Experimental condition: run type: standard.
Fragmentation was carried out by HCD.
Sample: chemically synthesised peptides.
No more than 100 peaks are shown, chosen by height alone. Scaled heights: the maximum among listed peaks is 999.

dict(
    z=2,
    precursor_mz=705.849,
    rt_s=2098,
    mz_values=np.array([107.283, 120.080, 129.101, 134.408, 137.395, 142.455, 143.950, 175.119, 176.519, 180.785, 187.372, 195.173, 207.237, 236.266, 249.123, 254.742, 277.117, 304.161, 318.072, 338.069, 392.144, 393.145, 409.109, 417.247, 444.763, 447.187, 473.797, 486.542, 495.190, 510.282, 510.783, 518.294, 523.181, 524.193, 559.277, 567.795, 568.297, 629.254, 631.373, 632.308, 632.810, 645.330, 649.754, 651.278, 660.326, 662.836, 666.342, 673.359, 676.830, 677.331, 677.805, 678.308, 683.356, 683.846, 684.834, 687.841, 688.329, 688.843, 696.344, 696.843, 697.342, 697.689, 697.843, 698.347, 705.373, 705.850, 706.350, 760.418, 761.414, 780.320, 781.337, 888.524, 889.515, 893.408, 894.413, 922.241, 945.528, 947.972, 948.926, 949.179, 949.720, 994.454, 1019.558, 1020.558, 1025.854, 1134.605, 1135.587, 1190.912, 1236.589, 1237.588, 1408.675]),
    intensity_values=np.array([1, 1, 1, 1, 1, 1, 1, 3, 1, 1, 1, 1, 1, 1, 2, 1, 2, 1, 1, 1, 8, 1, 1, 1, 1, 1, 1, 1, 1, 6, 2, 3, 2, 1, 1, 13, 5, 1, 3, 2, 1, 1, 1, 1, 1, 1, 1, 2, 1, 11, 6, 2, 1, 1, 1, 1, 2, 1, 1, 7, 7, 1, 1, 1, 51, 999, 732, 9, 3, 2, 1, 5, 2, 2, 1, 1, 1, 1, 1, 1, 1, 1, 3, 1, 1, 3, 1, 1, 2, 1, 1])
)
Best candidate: FEDMKELTLER (prob. 99%)
PTMs: none
Chemical formula: C61H99N15O21S
Monoisotopic mass: 1409.6861 Da
Bond coverage: 10 of 10
Assignments: 705.85 [precursor++], 706.35 [precursor++ M+1], 567.80 [y9++], 760.42 [y6], 392.14 [b3], 696.84 [precursor-H2O++], 697.34 [precursor-H2O++ M+1], 510.28 [y8++], 568.30 [y9++ M+1], 888.52 [y7], 175.12 [y1], 631.37 [y5], 1019.56 [y8], 518.29 [y4], 893.41 [b7], 632.31 [y10++], 523.18 [b4], 780.32 [b6], 277.12 [b2], 510.78 [y8++ M+1], 249.12 [a2], 1236.59 [b10], 697.84 [precursor-H2O++ M+2], 1020.56 [y8 M+1], 651.28 [b5], 417.25 [y3], 495.19 [a4], 698.35 [precursor-H2O++ M+3], 1237.59 [b10 M+1], 994.45 [b8], 120.08 [immonium F], 444.76 [y7++], 393.15 [b3 M+1], 304.16 [y2], 632.81 [y10++ M+1], 894.41 [b7 M+1], 559.28 [y9-NH3++]